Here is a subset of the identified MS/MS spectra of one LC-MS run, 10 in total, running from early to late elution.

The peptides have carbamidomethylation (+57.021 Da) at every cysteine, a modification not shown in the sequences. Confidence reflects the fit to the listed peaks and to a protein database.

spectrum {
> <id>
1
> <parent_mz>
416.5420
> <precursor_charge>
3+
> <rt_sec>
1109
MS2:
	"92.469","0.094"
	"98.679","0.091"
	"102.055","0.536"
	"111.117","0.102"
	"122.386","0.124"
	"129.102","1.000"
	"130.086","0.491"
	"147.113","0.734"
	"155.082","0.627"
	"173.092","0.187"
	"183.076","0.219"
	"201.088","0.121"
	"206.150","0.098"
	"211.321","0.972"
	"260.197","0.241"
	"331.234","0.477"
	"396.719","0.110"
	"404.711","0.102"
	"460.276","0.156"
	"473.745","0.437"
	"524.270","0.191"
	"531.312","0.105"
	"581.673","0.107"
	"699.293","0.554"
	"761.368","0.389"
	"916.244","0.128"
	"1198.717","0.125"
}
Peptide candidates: {"EATGKDDAEAIK": "secure, 99%"}
Mass error: +0.0 ppm
Fragment annotation:
ion	m/z
y1 +K	147.113
y2 +I	260.197
y3 +A	331.234
y4 +E	460.276
y5 +A	531.312
y7 +DD	761.368
y9^2 +GK	473.745
y10^2 +T	524.270
b2 +EA	201.088
y1-H2O	129.102
y1-NH3	130.086
b2-H2O	183.076
b7-H2O	699.293
a1	102.055
a2	173.092

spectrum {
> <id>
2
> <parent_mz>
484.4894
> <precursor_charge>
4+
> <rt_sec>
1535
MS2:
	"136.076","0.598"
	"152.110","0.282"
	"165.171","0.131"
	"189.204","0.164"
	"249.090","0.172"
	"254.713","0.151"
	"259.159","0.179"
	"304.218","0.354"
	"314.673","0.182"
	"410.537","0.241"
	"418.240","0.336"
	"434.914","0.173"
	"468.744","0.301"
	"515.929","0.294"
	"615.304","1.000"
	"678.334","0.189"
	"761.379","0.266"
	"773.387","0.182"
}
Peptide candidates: {"M[Oxidation]EITSKPEELDEVDRK": "probable, 90%"}
Mass error: -0.9 ppm
Fragment annotation:
ion	m/z
y2^2 +RK	152.110
y3 +D	418.240
y4^2 +V	259.159
y6 +DE	761.379
y10^2	615.304
y10^3	410.537
y13^2 +TSK	773.387
y13^3	515.929
y5-H2O^2	314.673
a2	249.090

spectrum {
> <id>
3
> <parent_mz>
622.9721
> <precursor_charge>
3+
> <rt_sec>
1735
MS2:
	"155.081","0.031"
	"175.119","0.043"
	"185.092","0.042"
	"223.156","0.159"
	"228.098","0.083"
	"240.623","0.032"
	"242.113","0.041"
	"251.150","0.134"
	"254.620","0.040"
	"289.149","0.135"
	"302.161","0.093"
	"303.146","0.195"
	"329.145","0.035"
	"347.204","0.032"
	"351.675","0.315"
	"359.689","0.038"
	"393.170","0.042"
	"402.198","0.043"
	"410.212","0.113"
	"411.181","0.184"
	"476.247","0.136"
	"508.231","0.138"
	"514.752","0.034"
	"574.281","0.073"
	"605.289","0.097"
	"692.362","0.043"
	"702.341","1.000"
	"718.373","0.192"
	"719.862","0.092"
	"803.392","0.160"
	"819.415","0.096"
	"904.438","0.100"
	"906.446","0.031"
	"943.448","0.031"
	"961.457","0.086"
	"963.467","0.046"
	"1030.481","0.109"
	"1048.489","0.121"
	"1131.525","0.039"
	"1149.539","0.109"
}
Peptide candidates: {"HICPPLTSGTTPEEATR": "secure, 99%"}
Mass error: +0.2 ppm
Fragment annotation:
ion	m/z
y1 +R	175.119
y3 +AT	347.204
y4 +E	476.247
y6 +PE	702.341
y6^2	351.675
y7 +T	803.392
y7^2	402.198
y8 +T	904.438
y9 +G	961.457
y10 +S	1048.489
y11 +T	1149.539
b2 +HI	251.150
b3 +C	411.181
b4 +P	508.231
b4^2	254.620
b5 +P	605.289
b5^2	303.146
b6 +L	718.373
b6^2	359.689
b7 +T	819.415
b7^2	410.212
b8 +S	906.446
b9 +G	963.467
y9-H2O	943.448
y10-H2O	1030.481
y11-H2O	1131.525
y14-H2O^2	719.862
b3-H2O	393.170
b11-H2O^2	574.281
a2	223.156

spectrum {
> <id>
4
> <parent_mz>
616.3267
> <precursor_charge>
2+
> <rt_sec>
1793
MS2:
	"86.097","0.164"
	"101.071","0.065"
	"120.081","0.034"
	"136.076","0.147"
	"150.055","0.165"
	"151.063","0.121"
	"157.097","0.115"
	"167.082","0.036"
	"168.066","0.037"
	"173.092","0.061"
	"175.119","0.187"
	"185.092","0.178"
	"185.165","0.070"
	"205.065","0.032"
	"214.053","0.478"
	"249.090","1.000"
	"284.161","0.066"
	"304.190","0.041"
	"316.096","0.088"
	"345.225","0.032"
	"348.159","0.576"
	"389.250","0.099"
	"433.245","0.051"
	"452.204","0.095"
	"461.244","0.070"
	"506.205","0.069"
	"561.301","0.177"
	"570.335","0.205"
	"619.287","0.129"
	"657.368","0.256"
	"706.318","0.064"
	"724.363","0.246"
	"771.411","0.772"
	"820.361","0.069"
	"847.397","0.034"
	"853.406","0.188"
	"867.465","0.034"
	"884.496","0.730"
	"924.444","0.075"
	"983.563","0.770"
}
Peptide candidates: {"TM[Oxidation]VINSPQGLR": "secure, 99%"}
Mass error: -0.2 ppm
Fragment annotation:
ion	m/z
y1 +R	175.119
y3 +GL	345.225
y5 +PQ	570.335
y6 +S	657.368
y7 +N	771.411
y8 +I	884.496
y9 +V	983.563
b2 +TM[Oxidation]	249.090
b3 +V	348.159
b4 +I	461.244
y8-NH3	867.465
b2-CH4SO	185.092
b3-CH4SO	284.161
a4	433.245
imm(L/I)	86.097
imm(Q)	101.071
Further peaks fit a co-eluting peptide: M[Oxidation]RDSISNTAEYGDLTR [z=3] - y3 389.250, b4 506.205, y5 561.301, b5 619.287, b6 706.318, y6 724.363, b7 820.361, y7 853.406, y8 924.444

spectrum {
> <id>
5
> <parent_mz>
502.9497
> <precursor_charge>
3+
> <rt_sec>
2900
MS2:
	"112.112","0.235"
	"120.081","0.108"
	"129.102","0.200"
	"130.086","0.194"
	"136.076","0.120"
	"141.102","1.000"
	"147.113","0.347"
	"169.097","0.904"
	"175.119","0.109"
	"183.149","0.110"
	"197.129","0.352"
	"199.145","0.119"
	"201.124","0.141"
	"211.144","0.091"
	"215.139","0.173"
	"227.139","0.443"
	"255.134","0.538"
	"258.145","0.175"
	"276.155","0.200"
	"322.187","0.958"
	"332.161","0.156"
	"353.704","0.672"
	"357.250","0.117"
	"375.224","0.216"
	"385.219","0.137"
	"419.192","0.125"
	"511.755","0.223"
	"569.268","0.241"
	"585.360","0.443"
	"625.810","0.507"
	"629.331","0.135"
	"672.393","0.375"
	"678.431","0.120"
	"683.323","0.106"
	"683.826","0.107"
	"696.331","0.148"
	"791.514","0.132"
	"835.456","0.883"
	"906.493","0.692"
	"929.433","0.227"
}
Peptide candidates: {"ELEMNVLHIAPIK": "probable, 90%"}
Mass error: -0.2 ppm
Fragment annotation:
ion	m/z
y1 +K	147.113
y3 +PI	357.250
y6 +HIA	678.431
y7 +L	791.514
y1-H2O	129.102
y1-NH3	130.086
a2	215.139

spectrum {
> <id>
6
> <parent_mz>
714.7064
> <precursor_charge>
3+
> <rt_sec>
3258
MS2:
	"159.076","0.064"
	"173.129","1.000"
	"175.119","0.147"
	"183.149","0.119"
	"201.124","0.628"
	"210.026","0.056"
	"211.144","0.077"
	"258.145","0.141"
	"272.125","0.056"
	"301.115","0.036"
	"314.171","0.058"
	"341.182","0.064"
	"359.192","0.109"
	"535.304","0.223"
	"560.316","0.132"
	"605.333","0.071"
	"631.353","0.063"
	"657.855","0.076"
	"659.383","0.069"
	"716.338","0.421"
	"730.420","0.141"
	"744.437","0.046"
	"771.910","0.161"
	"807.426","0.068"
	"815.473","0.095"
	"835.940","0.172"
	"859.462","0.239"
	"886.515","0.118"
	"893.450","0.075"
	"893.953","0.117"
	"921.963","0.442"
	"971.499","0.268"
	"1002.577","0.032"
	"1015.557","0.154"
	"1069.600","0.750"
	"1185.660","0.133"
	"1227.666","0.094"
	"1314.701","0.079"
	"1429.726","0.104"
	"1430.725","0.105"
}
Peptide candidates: {"SIVGDGALDEGLEAALNKVDR": "secure, 99%"}
Mass error: +0.4 ppm
Fragment annotation:
ion	m/z
y1 +R	175.119
y5	631.353
y6 +L	744.437
y7 +A	815.473
y8 +A	886.515
y9 +E	1015.557
y11 +GL	1185.660
y12 +E	1314.701
y12^2	657.855
y13 +D	1429.726
y14^2 +L	771.910
y15^2 +A	807.426
y16^2 +G	835.940
y17^2 +D	893.450
y18^2 +G	921.963
y19^2 +V	971.499
b2 +SI	201.124
a2	173.129
int. VGD	272.125
int. GDGA	301.115
int. LEA	314.171
y17^2 isotope	893.953
y13 isotope	1430.725
Further peaks fit a co-eluting peptide: SLGTPIEAVAQSVR [z=2] - b3 258.145, b4 359.192, y5 560.316, y6 659.383, y7 730.420, y8 859.462, y10 1069.600, y12 1227.666

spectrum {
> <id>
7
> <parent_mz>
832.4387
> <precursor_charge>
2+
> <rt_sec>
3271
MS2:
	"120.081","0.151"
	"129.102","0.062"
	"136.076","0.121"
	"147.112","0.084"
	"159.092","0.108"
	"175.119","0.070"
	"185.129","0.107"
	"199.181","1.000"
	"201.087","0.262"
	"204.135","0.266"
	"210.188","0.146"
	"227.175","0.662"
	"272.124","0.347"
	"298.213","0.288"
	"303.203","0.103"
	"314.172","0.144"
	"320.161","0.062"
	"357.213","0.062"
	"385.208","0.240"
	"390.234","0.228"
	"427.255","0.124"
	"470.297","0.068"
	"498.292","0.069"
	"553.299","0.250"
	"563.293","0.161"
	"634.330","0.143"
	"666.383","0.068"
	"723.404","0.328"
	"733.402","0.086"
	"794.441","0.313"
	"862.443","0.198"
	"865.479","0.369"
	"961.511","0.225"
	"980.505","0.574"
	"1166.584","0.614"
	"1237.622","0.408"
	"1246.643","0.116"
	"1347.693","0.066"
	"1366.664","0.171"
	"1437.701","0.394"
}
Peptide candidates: {"LIAEAWDAAGLYSVGK": "secure, 99%"}
Mass error: +0.7 ppm
Fragment annotation:
ion	m/z
y1 +K	147.112
y2 +G	204.135
y3 +V	303.203
y4 +S	390.234
y5 +Y	553.299
y6 +L	666.383
y7 +G	723.404
y8 +A	794.441
y9 +A	865.479
y10 +D	980.505
y11 +W	1166.584
y12 +A	1237.622
y13 +E	1366.664
y14 +A	1437.701
b2 +LI	227.175
b3 +A	298.213
b4 +E	427.255
b5 +A	498.292
y1-H2O	129.102
a2	199.181
a5	470.297
int. IA	185.129
int. AE	201.087
int. AEA	272.124
int. IAE	314.172
int. IAEA	385.208
imm(Y)	136.076
imm(W)	159.092

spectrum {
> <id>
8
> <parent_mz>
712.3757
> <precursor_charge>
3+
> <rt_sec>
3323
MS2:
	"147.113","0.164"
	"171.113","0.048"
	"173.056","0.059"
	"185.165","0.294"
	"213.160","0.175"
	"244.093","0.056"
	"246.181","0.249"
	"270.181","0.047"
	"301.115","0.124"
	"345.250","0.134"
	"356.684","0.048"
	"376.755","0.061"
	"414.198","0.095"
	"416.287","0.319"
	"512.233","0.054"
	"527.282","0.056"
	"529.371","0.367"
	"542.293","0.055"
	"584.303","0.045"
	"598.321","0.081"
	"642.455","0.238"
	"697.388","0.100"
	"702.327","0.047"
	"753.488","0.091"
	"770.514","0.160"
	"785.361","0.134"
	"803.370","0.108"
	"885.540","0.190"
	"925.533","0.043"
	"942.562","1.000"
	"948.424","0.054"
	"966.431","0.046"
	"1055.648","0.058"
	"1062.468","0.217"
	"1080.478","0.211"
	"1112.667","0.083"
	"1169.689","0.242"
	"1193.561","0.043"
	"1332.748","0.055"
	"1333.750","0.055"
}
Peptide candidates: {"VLGTGNCTYGGIGDQIIAVVK": "secure, 99%"}
Mass error: -1.9 ppm
Fragment annotation:
ion	m/z
y1 +K	147.113
y2 +V	246.181
y3 +V	345.250
y4 +A	416.287
y5 +I	529.371
y6 +I	642.455
y7 +Q	770.514
y8 +D	885.540
y9 +G	942.562
y10 +I	1055.648
y11 +G	1112.667
y12 +G	1169.689
y13 +Y	1332.748
b2 +VL	213.160
b3 +G	270.181
b6 +TGN	542.293
b7 +C	702.327
b8 +T	803.370
b9 +Y	966.431
b11 +GG	1080.478
b12 +I	1193.561
y7-NH3	753.488
y9-NH3	925.533
b8-H2O	785.361
b9-H2O	948.424
b11-H2O	1062.468
a2	185.165
int. LG	171.113
int. GD	173.056
int. DQ	244.093
int. GDQ	301.115
int. IGDQ	414.198
y13 isotope	1333.750

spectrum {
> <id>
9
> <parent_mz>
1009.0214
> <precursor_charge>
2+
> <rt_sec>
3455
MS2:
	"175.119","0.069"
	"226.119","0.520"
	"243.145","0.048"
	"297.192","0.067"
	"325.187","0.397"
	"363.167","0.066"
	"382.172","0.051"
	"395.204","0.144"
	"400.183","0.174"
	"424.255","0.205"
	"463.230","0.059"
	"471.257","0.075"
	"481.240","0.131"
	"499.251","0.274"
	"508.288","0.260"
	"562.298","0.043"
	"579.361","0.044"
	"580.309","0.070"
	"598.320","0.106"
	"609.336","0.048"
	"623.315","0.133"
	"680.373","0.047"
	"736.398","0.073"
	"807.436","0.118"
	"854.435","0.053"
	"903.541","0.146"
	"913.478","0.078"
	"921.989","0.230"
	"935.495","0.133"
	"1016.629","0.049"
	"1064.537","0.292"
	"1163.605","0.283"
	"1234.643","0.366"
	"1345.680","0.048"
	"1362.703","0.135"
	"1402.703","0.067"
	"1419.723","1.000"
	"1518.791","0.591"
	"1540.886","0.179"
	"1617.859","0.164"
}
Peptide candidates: {"SSPQVVGQAVEQALDLGYR": "secure, 99%"}
Mass error: +0.3 ppm
Fragment annotation:
ion	m/z
y1 +R	175.119
y3 +GY	395.204
y4 +L	508.288
y5 +D	623.315
y6 +L	736.398
y7 +A	807.436
y8 +Q	935.495
y9 +E	1064.537
y10 +V	1163.605
y11 +A	1234.643
y12 +Q	1362.703
y13 +G	1419.723
y14 +V	1518.791
y15 +V	1617.859
y17^2 +PQ	921.989
b4	400.183
b5 +V	499.251
b6 +V	598.320
b9 +GQA	854.435
y12-NH3	1345.680
y13-NH3	1402.703
y17-NH3^2	913.478
b4-H2O	382.172
b5-H2O	481.240
b6-H2O	580.309
a5	471.257
int. PQ	226.119
int. PQV	325.187
int. PQVV	424.255
int. PQVVGQ	609.336

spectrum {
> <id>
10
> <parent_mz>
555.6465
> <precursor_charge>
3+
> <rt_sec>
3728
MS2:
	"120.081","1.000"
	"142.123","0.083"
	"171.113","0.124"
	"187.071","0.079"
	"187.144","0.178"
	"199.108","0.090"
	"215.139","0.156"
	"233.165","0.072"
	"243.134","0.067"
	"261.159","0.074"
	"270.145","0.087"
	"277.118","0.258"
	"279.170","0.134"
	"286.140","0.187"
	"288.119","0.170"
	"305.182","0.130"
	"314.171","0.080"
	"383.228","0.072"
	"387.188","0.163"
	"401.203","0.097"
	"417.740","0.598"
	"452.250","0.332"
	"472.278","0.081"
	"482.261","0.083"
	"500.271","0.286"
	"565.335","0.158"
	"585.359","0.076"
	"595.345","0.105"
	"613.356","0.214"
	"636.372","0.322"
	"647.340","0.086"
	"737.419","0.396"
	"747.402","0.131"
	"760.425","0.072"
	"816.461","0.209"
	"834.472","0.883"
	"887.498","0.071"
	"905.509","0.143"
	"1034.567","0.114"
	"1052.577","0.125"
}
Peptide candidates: {"LTGEVIFAPTAIFGTK": "secure, 99%"}
Mass error: -0.5 ppm
Fragment annotation:
ion	m/z
y3 +GTK	305.182
y4 +F	452.250
y5 +I	565.335
y6 +A	636.372
y7 +T	737.419
y8 +P	834.472
y8^2	417.740
y9 +A	905.509
y10 +F	1052.577
b2 +LT	215.139
b4 +GE	401.203
b5 +V	500.271
b6 +I	613.356
b7 +F	760.425
y8-H2O	816.461
y9-H2O	887.498
y10-H2O	1034.567
b5-H2O	482.261
b6-H2O	595.345
a2	187.144
a5	472.278
a6	585.359
int. PT-CO	171.113
int. GE	187.071
int. PT	199.108
int. IF-CO	233.165
int. IF	261.159
int. APT	270.145
int. GEV	286.140
int. TGE	288.119
int. PTAI	383.228
int. TGEV	387.188
imm(F)	120.081

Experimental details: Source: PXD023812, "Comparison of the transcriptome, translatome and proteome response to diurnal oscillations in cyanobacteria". Source species: Synechocystis sp. PCC 6803 substr. GT-I. Sample conditions: strain: PCC 6803 substrain GT-I; material: cells; medium: BG-11; setting: turbidostat photobioreactor, artificial day-night light regime, 7% CO2. Proteins were subjected to digestion with trypsin. Which instrument and fragmentation? Q Exactive HF and HCD.